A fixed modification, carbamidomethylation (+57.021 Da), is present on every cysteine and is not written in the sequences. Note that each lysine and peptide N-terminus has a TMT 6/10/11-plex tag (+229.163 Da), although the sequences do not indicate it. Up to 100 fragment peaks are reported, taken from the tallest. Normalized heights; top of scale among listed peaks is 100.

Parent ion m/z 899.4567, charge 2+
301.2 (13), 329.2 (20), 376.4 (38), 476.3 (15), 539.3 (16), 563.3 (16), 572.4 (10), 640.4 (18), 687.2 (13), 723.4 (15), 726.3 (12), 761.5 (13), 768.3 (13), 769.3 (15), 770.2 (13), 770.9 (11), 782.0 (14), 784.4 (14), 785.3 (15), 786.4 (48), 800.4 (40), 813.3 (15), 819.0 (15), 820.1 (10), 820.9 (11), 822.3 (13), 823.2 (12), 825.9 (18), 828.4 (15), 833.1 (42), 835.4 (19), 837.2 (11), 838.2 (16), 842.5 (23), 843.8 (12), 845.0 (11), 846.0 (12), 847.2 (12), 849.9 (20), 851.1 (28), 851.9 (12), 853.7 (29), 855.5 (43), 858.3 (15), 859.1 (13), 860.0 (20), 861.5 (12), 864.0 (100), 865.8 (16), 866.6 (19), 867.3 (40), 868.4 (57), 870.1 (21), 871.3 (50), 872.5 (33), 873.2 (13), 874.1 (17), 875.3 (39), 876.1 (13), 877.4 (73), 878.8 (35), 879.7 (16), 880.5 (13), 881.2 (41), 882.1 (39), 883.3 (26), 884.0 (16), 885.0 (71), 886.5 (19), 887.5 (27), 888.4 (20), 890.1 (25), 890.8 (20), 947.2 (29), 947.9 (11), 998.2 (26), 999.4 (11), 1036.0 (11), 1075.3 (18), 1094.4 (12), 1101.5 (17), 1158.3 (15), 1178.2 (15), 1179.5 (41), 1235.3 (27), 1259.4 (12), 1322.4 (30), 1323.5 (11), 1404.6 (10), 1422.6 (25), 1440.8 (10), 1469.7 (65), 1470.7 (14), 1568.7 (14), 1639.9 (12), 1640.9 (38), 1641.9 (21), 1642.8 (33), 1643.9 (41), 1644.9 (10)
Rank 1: VFSCQFCTYK
Probability: 99%
Calculated mass: 1796.8995 Da; Matched intensity: 17%; Backbone bonds with an ion: 8 of 9; From protein: Zinc finger protein 462 (ZNF462, Q96JM2); Position in protein: 161-170; Species: Homo sapiens; Stretches of unproven order: Q5-F6
Fragment ions: 376.4 -> y1 +K, 539.3 -> y2 +Y, 640.4 -> y3 +T, 800.4 -> y4 +C, 1075.3 -> y6 +QF, 1322.4 -> y8 +SC, 1469.7 -> y9 +F, 329.2 -> b1 +V, 476.3 -> b2 +F, 563.3 -> b3 +S, 723.4 -> b4 +C, 1158.3 -> b7 +QFC, 1259.4 -> b8 +T, 1422.6 -> b9 +Y, 1404.6 -> b9-H2O, 301.2 -> a1, 1323.5 -> y8 isotope, 1470.7 -> y9 isotope

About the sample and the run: Sample origin: Homo sapiens. The sample: run type: fraction series; material: hiPSC-derived pancreatic endocrine cells and adult pancreatic islets (mixed in TMT pool); extract: basic pH reversed-phase peptide fraction. The protease used was trypsin. Recorded with CID fragmentation (instrument: Orbitrap Fusion). Fragment m/z values are accurate only to about 0.5.